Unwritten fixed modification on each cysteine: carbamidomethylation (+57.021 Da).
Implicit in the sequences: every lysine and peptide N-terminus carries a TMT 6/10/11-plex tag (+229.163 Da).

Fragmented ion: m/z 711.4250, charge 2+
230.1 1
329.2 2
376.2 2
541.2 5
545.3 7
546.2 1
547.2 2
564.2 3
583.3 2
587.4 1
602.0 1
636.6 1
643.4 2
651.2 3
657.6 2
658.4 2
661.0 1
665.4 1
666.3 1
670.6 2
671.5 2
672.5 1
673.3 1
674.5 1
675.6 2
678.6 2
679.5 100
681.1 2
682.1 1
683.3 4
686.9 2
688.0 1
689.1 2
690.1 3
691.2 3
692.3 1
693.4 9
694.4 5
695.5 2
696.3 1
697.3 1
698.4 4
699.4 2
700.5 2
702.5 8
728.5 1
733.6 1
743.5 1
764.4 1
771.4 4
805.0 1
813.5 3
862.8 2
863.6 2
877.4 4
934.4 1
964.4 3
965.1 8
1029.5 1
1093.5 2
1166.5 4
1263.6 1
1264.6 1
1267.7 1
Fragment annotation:
376.2,y1
651.2,y3
877.4,y5
1093.5,y7
545.3,b3
658.4,b4
771.4,b5
702.5,parent-H2O^2
546.2,b3 M+1
Shortlist:
#1 VTDIIM[+15.9949]QK | high
Monoisotopic mass: 1420.8365 Da | Error: -0.8 ppm | Share of listed intensity explained: 14% | Bonds covered: 5 of 7 | Protein's organism: Mus musculus | Precursor neutral mass: 1420.835 Da

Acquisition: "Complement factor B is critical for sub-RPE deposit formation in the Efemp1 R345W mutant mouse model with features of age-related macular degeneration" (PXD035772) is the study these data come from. Sample source (organism): Mus musculus. The proteins underwent trypsin digestion. Peptides were fragmented with CID and the spectra were recorded on Orbitrap Fusion Lumos. MS2 resolution: low (0.5 m/z tolerance).